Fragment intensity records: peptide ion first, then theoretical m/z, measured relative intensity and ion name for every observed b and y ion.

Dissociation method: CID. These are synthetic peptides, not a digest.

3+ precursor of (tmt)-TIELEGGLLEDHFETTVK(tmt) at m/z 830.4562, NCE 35
331.218	5	b1
376.276	46	y1
444.302	5	b2
475.344	33	y2
477.279	3	y6^2+
545.808	22	y7^2+
573.345	21	b3
576.392	39	y3
603.322	9	y8^2+
667.843	4	y9^2+
677.440	80	y4
686.429	15	b4
724.385	11	y10^2+
768.909	90	b12^2+
780.927	4	y11^2+
806.482	100	y5
809.438	15	y12^2+
815.471	33	b5
837.949	7	y13^2+
842.443	29	b13^2+
872.493	8	b6
902.470	7	y14^2+
906.964	84	b14^2+
929.514	34	b7
953.551	89	y6
957.488	22	b15^2+
959.012	13	y15^2+
1008.012	9	b16^2+
1023.533	9	y16^2+
1042.598	39	b8
1057.546	6	b17^2+
1080.075	9	y17^2+
1090.609	13	y7
1155.682	20	b9
1205.636	10	y8
1284.725	29	b10
1334.679	8	y9
1399.752	50	b11
1447.763	1	y10
1536.811	2	b12

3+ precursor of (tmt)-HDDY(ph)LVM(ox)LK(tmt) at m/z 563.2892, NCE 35
318.701	32	y3^2+
368.235	17	y4^2+
376.276	70	y1
420.660	10	b4^2+
424.777	3	y5^2+
477.202	71	b5^2+
482.256	2	b2
489.360	60	y2
526.736	44	b6^2+
546.292	9	y6^2+
597.283	2	b3
600.254	100	b7^2+
636.395	61	y3
656.796	17	b8^2+
661.319	1	y8^2+
735.464	5	y4
840.313	5	b4
953.397	25	b5
1052.465	21	b6

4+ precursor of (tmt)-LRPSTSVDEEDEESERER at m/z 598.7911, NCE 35
175.119	5	y1
230.635	12	y3^2+
250.181	4	b2^2+
269.131	1	y6^3+
304.162	4	y2
338.672	22	y5^2+
342.224	1	b4^2+
343.254	3	b1
392.748	1	b5^2+
403.194	38	y6^2+
436.264	5	b6^2+
460.263	7	y3
467.715	100	y7^2+
485.798	8	b7^2+
499.355	5	b2
507.882	5	y12^3+
525.228	30	y8^2+
543.311	75	b8^2+
589.750	25	y9^2+
607.833	19	b9^2+
631.936	3	y16^3+
654.271	27	y10^2+
672.354	23	b10^2+
676.337	3	y5
697.001	15	b16^3+
711.784	26	y11^2+
729.867	97	b11^2+
740.015	71	b17^3+
761.319	12	y12^2+
794.389	36	b12^2+
805.380	16	y6
855.358	7	y14^2+
858.910	16	b13^2+
898.874	3	y15^2+
902.426	1	b14^2+
947.401	10	y16^2+
966.947	8	b15^2+
970.588	1	b7

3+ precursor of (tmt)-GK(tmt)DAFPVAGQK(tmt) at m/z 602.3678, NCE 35
287.192	1	b1
316.700	2	y4^2+
322.728	2	b2^2+
366.234	1	y5^2+
376.276	35	y1
380.242	83	b3^2+
414.761	9	y6^2+
415.760	35	b4^2+
488.295	13	y7^2+
489.295	100	b5^2+
504.334	8	y2
523.813	27	y8^2+
537.821	27	b6^2+
561.356	38	y3
581.327	84	y9^2+
587.355	68	b7^2+
622.874	22	b8^2+
632.393	47	y4
644.450	6	b2
651.385	14	b9^2+
715.414	15	b10^2+
731.461	11	y5
759.477	16	b3
828.514	46	y6
830.514	9	b4
975.582	7	y7
977.582	16	b5
1046.620	26	y8
1173.703	1	b7
1244.740	1	b8

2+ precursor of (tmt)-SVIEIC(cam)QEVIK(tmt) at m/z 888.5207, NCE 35
317.202	19	b1
376.276	66	y1
416.271	36	b2
489.360	44	y2
529.355	43	b3
588.428	35	y3
658.397	100	b4
717.471	23	y4
730.423	2	y10^2+
771.481	66	b5
845.529	25	y5
931.512	26	b6
1005.560	82	y6
1059.571	20	b7
1118.644	69	y7
1188.613	57	b8
1247.687	64	y8
1287.682	56	b9
1360.771	48	y9
1400.766	63	b10
1459.839	14	y10

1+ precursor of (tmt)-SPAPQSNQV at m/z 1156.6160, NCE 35
447.220	2	y4
485.292	31	b3
582.345	1	b4
672.331	100	y6
710.403	21	b5
743.368	4	y7
797.435	17	b6
840.421	93	y8
911.478	32	b7
1039.537	57	b8

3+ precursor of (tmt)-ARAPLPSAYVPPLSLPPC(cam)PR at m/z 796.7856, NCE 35
313.203	1	b4^2+
457.308	1	b2
461.787	2	b7^2+
497.306	10	b8^2+
518.784	6	y9^2+
528.346	2	b3
529.255	4	y4
567.310	82	y10^2+
578.837	49	b9^2+
616.845	3	y11^2+
625.398	1	b4
626.308	30	y5
628.372	100	b10^2+
676.898	11	b11^2+
698.376	4	y12^2+
725.424	4	b12^2+
733.895	3	y13^2+
738.482	6	b5
739.392	8	y6
777.411	23	y14^2+
781.966	23	b13^2+
825.937	6	y15^2+
826.424	12	y7
835.535	1	b6
882.479	10	y16^2+
922.567	1	b7
931.006	3	y17^2+
939.508	5	y8
966.524	2	y18^2+
979.077	3	b17^2+
993.604	3	b8
1036.561	14	y9
1059.093	2	b18^2+
1133.614	67	y10
1156.668	6	b9
1232.682	3	y11
1255.736	48	b10
1395.745	1	y12

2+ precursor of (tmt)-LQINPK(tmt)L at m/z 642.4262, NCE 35
343.254	31	b1
471.313	54	b2
489.360	5	y2
576.879	43	b6^2+
584.397	33	b3
586.413	100	y3
698.440	60	b4
700.456	59	y4
795.493	2	b5
813.540	34	y5
941.598	38	y6

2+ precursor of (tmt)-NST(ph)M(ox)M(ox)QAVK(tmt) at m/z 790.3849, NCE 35
344.213	16	b1
376.276	100	y1
431.245	12	b2
475.344	25	y2
484.759	3	y6^2+
546.381	29	y3
575.266	2	y7^2+
612.259	23	b3
618.782	7	y8^2+
674.440	29	y4
759.295	75	b4
821.475	12	y5
906.330	12	b5
968.511	84	y6
1034.389	14	b6
1105.426	13	b7
1149.525	3	y7
1204.494	46	b8
1236.557	3	y8

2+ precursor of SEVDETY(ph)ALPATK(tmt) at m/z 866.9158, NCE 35
376.276	6	y1
431.177	1	b4
477.323	3	y2
548.361	2	y3
560.220	2	b5
587.310	1	y8^2+
645.413	100	y4
661.268	1	b6
709.344	2	y10^2+
758.497	10	y5
823.400	2	y12^2+
829.534	11	y6
904.297	3	b7
975.334	6	b8
1072.564	4	y7
1088.418	40	b9
1173.612	6	y8
1256.508	2	b11
1357.556	2	b12

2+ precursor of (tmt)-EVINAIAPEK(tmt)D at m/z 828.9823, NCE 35
359.213	24	b1
458.281	28	b2
491.303	15	y2
543.803	15	y8^2+
571.365	31	b3
600.345	6	y9^2+
620.345	6	y3
649.880	6	y10^2+
685.408	38	b4
717.398	100	y4
756.445	70	b5
762.464	48	b10^2+
788.435	76	y5
869.529	59	b6
901.519	27	y6
940.567	62	b7
972.556	17	y7
1086.599	27	y8
1166.662	8	b9
1199.683	17	y9
1298.752	8	y10

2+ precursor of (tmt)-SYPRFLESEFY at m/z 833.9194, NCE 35
317.202	5	b1
329.150	9	y2
440.748	2	b5^2+
480.266	8	b2
497.290	3	b6^2+
545.224	2	y4
561.811	27	b7^2+
594.290	1	y9^2+
605.327	9	b8^2+
669.848	79	b9^2+
733.419	6	b4
743.382	100	b10^2+
880.488	2	b5
993.572	3	b6
1122.615	5	b7
1187.573	15	y9
1209.646	3	b8
1338.689	17	b9
1350.636	6	y10
1485.758	2	b10

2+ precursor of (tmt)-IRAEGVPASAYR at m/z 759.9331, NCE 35
338.182	8	y2
343.254	12	b1
409.219	3	y3
428.266	10	b6^2+
475.241	2	y9^2+
476.793	3	b7^2+
496.251	8	y4
499.355	28	b2
510.759	8	y10^2+
512.311	9	b8^2+
555.827	25	b9^2+
567.289	6	y5
570.393	18	b3
588.810	21	y11^2+
591.346	55	b10^2+
664.341	32	y6
672.877	54	b11^2+
699.435	88	b4
820.431	100	y8
855.525	40	b6
949.474	17	y9
952.578	2	b7
1020.511	67	y10
1023.615	12	b8
1110.647	4	b9
1176.612	4	y11
1181.684	30	b10
1344.747	75	b11

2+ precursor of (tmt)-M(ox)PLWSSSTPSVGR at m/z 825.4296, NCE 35
377.206	17	b1
877.437	33	y9
1063.517	17	y10
1273.654	100	y12